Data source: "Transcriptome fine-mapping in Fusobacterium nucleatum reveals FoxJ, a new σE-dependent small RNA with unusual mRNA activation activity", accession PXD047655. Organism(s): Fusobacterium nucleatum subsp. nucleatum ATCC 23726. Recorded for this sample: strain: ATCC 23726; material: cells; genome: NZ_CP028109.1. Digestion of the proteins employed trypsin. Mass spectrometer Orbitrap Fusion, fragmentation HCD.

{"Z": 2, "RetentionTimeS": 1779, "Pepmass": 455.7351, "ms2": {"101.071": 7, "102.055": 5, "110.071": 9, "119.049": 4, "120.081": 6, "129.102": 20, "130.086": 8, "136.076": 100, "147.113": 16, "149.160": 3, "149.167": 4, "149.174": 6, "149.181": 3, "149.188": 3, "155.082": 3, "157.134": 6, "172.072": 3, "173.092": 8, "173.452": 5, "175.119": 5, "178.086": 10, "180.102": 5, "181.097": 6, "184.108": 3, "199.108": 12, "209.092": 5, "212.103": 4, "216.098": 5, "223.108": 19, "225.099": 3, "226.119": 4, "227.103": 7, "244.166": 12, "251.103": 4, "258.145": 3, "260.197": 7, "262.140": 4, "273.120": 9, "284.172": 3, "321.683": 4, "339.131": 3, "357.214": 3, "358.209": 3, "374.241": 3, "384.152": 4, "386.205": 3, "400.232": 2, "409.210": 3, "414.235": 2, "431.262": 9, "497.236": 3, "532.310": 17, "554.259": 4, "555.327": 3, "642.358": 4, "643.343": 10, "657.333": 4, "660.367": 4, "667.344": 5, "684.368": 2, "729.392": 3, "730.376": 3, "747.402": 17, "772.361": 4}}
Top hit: YSQTGNLK
Reliability: 0.99
Calculated mass: 909.4556 Da | Matched intensity: 60% | Cleavages seen: 7 of 7 | Protein: Organic solvent tolerance protein OstA (HMPREF0397_0253, D5RAL8) | Position in protein: 996-1003 | Taxon: Fusobacterium nucleatum | Measured neutral mass: 909.456 Da | Stretches of unproven order: none
Peak labels:
* 136.08 = imm. Y
* 129.10 = y1-H2O
* 223.11 = a2
* 532.31 = y5
* 747.40 = y7
* 147.11 = y1
* 643.34 = y6-NH3
* 431.26 = y4
* 273.12 = internal TGN
* 130.09 = y1-NH3
* 101.07 = imm. Q
* 260.20 = y2
* 216.10 = internal SQ
* 251.10 = b2
* 660.37 = y6
* 642.36 = y6-H2O
* 321.68 = y6-H2O++
* 729.39 = y7-H2O
* 374.24 = y3
* 258.15 = y5-NH3++
* 386.21 = internal TGNL
* 172.07 = internal GN
* 357.21 = y3-NH3
* 730.38 = y7-NH3
* 414.24 = y4-NH3